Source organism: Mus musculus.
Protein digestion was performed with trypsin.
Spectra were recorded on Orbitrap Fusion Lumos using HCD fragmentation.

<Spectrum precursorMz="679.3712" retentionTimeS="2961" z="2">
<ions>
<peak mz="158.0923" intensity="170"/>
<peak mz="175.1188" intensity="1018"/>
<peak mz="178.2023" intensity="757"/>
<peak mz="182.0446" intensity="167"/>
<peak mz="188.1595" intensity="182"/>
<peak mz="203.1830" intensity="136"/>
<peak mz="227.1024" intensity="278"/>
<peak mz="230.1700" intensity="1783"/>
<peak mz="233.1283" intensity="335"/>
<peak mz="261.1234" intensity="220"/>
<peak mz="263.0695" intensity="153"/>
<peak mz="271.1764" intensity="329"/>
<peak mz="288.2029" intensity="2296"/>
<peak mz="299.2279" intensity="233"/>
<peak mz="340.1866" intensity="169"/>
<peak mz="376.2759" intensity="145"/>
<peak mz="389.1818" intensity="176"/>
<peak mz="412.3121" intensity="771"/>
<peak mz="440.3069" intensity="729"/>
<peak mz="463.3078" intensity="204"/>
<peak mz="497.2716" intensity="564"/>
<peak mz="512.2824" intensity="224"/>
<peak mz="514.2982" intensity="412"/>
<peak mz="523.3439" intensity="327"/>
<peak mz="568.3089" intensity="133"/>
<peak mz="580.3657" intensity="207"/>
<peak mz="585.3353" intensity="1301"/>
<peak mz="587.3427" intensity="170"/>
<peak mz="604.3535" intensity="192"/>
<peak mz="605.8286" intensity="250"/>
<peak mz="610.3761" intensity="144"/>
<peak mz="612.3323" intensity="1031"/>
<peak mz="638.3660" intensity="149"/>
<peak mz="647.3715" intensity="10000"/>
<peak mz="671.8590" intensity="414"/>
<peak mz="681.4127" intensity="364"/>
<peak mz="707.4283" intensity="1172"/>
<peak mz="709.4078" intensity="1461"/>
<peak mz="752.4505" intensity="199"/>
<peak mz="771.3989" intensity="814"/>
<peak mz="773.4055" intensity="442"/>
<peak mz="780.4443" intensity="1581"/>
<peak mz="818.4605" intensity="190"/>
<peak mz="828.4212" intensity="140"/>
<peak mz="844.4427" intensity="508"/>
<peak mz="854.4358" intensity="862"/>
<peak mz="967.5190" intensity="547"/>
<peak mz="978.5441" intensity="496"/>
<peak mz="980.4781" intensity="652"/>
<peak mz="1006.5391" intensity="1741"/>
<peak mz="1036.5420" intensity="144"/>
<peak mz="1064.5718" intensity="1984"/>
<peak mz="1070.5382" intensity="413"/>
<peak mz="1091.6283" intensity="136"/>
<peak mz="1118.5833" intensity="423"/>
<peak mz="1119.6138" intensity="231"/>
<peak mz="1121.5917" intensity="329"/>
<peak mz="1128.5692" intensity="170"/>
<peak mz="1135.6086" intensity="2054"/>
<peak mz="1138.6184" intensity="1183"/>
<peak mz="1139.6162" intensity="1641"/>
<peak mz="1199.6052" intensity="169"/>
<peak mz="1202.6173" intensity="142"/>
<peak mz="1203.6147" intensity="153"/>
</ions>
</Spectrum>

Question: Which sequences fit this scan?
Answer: (tmt)-PLM(ox)GEAPELR, probability 0.99

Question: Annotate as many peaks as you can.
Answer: y1 (175.12); y2 (288.20); y4 (514.30); y5 (585.34); y7 (771.40); b2 (440.31); b3 (587.34); b5 (773.41); b6 (844.44); b8 (1070.54); y1-NH3 (158.09); y2-NH3 (271.18); y4-NH3 (497.27); y5-NH3 (568.31); y8-CH4SO (854.44); y9-CH4SO (967.52); b3-CH4SO (523.34); b4-CH4SO (580.37); b5-CH4SO (709.41); b6-CH4SO (780.44); b8-CH4SO (1006.54); a1 (299.23); a2 (412.31); prec-CH4SO(2+) (647.37); int(PEL) (340.19); intact tag (230.17)

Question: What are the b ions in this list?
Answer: b2, b3, b5, b6 and b8.

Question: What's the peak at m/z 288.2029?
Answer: The ion at m/z 288.2029 is y2, corresponding to the last 2 residues (LR), charge 1+.

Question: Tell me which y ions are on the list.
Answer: y1, y2, y4, y5 and y7.

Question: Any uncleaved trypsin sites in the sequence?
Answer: Missed sites: 0.